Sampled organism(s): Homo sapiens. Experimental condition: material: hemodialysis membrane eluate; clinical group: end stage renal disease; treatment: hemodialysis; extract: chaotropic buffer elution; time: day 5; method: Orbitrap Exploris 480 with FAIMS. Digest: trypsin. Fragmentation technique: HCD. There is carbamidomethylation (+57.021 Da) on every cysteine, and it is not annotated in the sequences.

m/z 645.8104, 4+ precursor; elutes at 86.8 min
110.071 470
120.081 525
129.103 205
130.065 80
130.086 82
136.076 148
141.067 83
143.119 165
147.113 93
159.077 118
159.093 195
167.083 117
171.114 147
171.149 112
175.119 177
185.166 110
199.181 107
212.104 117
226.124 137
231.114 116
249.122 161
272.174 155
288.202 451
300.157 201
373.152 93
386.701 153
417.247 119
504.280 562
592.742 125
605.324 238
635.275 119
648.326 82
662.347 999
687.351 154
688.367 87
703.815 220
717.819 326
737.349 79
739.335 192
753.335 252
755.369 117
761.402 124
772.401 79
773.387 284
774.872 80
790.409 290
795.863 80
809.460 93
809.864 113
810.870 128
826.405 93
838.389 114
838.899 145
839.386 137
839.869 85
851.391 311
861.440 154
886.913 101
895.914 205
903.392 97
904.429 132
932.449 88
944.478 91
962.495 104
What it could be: {"LGEFWLGNDNIHALTAQGTSELR + a calcium ion in place of two protons (+37.947 Da) (site open)": "90%"}
Organism: Homo sapiens
Observed mass: 2579.212 Da
Peak annotations:
110.071 470 imm. H
120.081 525 imm. F
129.103 205 none
130.065 80 none
130.086 82 none
136.076 148 none
141.067 83 internal GT-H2O
143.119 165 a(2)
147.113 93 none
159.077 118 internal GT
159.093 195 imm. W
167.083 117 none
171.114 147 b(2)
171.149 112 none
175.119 177 y(1)
185.166 110 none
199.181 107 none
212.104 117 none
226.124 137 none
231.114 116 none
249.122 161 none
272.174 155 none
288.202 451 y(2)
300.157 201 b(3)
373.152 93 none
386.701 153 y(7)-H2O++
417.247 119 y(3)
504.280 562 y(4)
592.742 125 none
605.324 238 y(5)
635.275 119 none
648.326 82 none
662.347 999 y(6)
687.351 154 none
688.367 87 none
703.815 220 none
717.819 326 b(12)++
737.349 79 none
739.335 192 none
753.335 252 b(13)++
755.369 117 none
761.402 124 none
772.401 79 y(7)-H2O
773.387 284 y(7)-NH3
774.872 80 none
790.409 290 y(7)
795.863 80 none
809.460 93 none
809.864 113 b(14)++
810.870 128 none
826.405 93 none
838.389 114 none
838.899 145 none
839.386 137 none
839.869 85 none
851.391 311 b(15)-H2O++
861.440 154 y(8)
886.913 101 b(16)-H2O++
895.914 205 b(16)++
903.392 97 none
904.429 132 none
932.449 88 none
944.478 91 y(9)-H2O
962.495 104 y(9)